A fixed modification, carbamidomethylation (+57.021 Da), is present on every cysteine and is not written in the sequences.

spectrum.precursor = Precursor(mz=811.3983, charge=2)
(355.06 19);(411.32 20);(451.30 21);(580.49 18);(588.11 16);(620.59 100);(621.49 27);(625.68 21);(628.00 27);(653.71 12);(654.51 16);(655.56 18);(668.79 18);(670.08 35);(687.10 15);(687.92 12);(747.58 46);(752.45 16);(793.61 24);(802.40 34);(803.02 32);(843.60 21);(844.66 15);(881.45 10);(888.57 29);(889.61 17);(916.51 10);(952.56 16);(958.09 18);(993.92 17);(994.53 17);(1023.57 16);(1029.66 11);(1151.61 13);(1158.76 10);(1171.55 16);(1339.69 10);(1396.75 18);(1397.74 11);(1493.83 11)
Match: KPGSTGAAAEWDIYR, very strong, 99%
Molecular formula: C72H108N20O23
Calculated monoisotopic mass: 1620.7896 Da
Matched intensity: 29%
Protein: Uncharacterized protein (CHLRE_13g576200v5, A0A2K3D005)
Taxon: Chlamydomonas reinhardtii
Observed mass: 1620.782 Da
Order not fixed by the main ion series: S4-T5, G6-A7, W11-D12, I13-R15
Fragment annotation:
451.30	y3
747.58	y14++
752.45	y5
802.40	parent-H2O++
881.45	y6
952.56	y7
1023.57	y8
1151.61	y10
1171.55	b12
1339.69	y12
1396.75	y13
1397.74	y13 isotope
1493.83	y14

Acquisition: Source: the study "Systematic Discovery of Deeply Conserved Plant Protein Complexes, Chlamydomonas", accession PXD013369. The material is from Chlamydomonas reinhardtii. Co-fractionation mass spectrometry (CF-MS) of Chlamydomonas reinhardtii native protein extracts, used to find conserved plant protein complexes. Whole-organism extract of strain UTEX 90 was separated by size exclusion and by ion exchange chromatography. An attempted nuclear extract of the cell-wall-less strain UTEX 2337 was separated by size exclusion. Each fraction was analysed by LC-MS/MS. The enzyme used for digestion was trypsin. Fragments were measured at unit resolution, so match them within 0.5 m/z.